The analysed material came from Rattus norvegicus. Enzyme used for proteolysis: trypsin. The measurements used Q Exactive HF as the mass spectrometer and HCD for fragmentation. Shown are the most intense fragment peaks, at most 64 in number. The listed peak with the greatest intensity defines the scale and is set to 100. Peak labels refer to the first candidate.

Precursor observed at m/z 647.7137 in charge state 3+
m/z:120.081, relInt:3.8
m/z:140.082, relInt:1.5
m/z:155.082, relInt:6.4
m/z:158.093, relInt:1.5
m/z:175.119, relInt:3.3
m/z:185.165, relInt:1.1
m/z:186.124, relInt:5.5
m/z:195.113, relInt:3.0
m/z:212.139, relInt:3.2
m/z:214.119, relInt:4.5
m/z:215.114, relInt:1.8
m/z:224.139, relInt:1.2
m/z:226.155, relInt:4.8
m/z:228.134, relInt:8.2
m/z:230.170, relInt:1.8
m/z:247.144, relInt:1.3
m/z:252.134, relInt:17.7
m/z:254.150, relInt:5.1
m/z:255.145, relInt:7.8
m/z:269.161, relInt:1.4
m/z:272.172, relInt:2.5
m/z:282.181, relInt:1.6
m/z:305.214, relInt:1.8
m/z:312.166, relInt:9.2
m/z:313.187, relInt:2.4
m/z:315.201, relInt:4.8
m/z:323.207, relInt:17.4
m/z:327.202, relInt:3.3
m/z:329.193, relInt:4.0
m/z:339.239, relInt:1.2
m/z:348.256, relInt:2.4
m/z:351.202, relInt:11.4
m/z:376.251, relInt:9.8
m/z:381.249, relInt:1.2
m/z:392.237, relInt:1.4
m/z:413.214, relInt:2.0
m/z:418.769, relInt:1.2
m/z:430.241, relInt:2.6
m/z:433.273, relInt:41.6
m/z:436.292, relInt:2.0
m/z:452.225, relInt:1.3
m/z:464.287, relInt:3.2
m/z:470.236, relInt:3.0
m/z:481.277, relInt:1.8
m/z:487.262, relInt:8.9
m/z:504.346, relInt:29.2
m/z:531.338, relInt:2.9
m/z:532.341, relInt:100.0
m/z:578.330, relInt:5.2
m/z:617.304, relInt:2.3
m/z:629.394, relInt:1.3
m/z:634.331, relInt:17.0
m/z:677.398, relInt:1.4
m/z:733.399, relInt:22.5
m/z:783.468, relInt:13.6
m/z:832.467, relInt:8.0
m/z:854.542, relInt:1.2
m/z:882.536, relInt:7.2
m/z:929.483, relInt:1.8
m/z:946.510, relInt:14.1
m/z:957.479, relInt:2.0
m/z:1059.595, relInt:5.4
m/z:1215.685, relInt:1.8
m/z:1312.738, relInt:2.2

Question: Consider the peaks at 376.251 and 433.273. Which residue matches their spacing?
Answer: Difference 57.022, in line with glycine (G) (residue mass 57.021).

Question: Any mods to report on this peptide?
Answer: Yes. Reportable: a TMTpro tag on the N-terminus.

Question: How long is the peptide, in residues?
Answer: 17 residues long.

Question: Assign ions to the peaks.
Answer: 175.119 y1, 272.172 y2, 329.193 y3, 430.241 y4, 487.262 y5, 634.331 y6, 733.399 y7, 832.467 y8, 946.510 y9, 1059.595 y10, 1215.685 y12, 1312.738 y13, 376.251 b1, 433.273 b2, 532.341 b3, 629.394 b4, 783.468 b6, 882.536 b7, 158.093 y1-17, 255.145 y2-17, 312.166 y3-17, 413.214 y4-17, 470.236 y5-17, 617.304 y6-17, 929.483 y9-17, 348.256 a1, 504.346 a3, 854.542 a7, 155.082 internal-PG, 186.124 internal-NV-28, 195.113 internal-PP, 214.119 internal-NV, 228.134 internal-IN, 247.144 internal-VF, 252.134 internal-PPG, 254.150 internal-GVP, 313.187 internal-NVV, 327.202 internal-VIN, 351.202 internal-GVPP, 464.287 internal-PPGVI, 481.277 internal-PGVIN, 578.330 internal-PPGVIN, 120.081 imm F, 305.214 intact tag

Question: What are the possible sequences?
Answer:
#1 (+304.21)-AGVPPGVINVVFGTGPR	99%

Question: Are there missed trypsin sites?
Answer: There are none.

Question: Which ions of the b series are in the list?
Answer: b1, b2, b3, b4, b6 and b7.